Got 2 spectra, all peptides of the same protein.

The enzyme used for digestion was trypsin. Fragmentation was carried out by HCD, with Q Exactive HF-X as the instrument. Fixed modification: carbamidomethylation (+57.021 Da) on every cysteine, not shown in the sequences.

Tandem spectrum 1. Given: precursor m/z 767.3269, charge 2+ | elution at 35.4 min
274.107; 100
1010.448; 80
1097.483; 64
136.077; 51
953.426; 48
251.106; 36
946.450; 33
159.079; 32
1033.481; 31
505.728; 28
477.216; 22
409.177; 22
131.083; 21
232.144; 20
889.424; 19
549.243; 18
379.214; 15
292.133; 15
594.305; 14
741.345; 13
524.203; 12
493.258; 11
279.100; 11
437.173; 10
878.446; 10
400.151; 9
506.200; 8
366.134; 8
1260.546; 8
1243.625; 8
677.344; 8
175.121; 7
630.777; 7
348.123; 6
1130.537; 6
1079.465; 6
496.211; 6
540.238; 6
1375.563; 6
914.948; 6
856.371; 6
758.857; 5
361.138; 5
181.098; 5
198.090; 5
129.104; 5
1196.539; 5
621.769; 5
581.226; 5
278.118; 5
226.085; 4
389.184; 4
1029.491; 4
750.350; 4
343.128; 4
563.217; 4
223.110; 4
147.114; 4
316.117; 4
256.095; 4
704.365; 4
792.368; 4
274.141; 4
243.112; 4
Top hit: SADYSGPDM(ox)TNFGR
Conf.: 99%
Alternatives: none found
Peak annotations: y1+ (175.12), y2+ (232.14), y3+ (379.21), y4+ (493.26), y5+ (594.31), y6+ (741.35), y7+ (856.37), y8+ (953.43), y8++ (477.22), y9+ (1010.45), y9++ (505.73), y10+ (1097.48), y10++ (549.24), y11+ (1260.55), y11++ (630.78), y12+ (1375.56), b2+ (159.08), b3+ (274.11), b4+ (437.17), b5+ (524.20), b6+ (581.23), y6-CH4SO+ (677.34), y7-CH4SO+ (792.37), y8-CH4SO+ (889.42), y9-CH4SO+ (946.45), y10-CH4SO+ (1033.48), y10-H2O+ (1079.47), y10-H2O++ (540.24), y11-H2O++ (621.77), b3-H2O+ (256.10), b5-H2O+ (506.20), b6-H2O+ (563.22), a2+ (131.08), a4+ (409.18), a5+ (496.21), internal YS-CO (223.11), internal YS (251.11), internal DY (279.10), internal DYS-H2O (348.12), internal DYS (366.13), Y immonium (136.08)

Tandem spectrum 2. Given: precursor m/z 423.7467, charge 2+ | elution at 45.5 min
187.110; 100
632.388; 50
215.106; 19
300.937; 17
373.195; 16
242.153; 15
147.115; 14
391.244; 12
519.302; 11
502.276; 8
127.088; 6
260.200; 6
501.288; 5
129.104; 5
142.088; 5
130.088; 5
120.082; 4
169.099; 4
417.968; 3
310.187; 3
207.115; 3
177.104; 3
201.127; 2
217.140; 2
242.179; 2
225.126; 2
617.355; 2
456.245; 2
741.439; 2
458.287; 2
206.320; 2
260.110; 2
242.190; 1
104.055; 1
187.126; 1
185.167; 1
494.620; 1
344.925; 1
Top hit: DVIQMIK
Conf.: 99%
Alternatives: none found
Peak annotations: y1+ (147.12), y2+ (260.20), y3+ (391.24), y4+ (519.30), y5+ (632.39), b2+ (215.11), y1-H2O+ (129.10), y1-NH3+ (130.09), y2-H2O+ (242.19), y4-H2O+ (501.29), y4-NH3+ (502.28), a2+ (187.11), internal IQ (242.15), internal QM (260.11), internal IQM (373.20), M immonium (104.06)

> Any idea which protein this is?
Thymidylate synthase (thyA, A0A5F0MC67, Carnobacterium divergens).

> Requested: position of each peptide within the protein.
SADYSGPDMTNFGR (92-105), DVIQMIK (165-171).

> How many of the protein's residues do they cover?
7%, that is 21 of 315 residues.